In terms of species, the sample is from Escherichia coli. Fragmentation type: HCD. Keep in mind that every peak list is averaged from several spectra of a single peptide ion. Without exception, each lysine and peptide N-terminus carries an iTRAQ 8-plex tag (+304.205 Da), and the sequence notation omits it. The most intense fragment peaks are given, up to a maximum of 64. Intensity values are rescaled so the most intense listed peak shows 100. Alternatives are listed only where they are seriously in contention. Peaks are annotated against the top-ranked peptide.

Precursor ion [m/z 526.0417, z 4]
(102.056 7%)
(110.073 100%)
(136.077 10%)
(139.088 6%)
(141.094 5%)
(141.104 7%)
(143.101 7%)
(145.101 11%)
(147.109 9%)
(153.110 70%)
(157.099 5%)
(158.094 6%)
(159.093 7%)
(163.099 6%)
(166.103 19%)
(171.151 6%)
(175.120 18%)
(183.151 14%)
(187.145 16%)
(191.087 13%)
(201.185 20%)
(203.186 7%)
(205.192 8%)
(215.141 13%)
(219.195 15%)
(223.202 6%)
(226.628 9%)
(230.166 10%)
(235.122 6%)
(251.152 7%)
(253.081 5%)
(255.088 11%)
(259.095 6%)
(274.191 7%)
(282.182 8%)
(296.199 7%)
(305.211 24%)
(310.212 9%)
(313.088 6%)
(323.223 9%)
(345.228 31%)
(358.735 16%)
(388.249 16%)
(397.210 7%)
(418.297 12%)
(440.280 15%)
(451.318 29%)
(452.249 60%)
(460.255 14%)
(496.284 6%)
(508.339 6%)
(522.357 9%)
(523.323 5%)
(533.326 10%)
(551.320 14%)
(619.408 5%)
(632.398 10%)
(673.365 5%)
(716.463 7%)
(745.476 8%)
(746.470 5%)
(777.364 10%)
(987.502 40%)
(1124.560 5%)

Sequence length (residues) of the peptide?
Peptide length = 16 residues.

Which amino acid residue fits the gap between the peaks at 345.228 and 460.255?
The match is aspartate (D): gap 115.027, residue mass 115.027.

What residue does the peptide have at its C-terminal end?
Arginine [R].

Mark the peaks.
175.120  y1
345.228  y3
460.255  y4
777.364  y7
987.502  y9
1124.560  y10
452.249  b1
551.320  b2
158.094  y1-17
523.323  a2
282.182  int(PIA)
110.073  immonium H
305.211  whole tag

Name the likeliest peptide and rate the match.
M[+15.9949]VVTLIHPIAMDDGLR 0.99

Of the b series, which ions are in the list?
b1 and b2.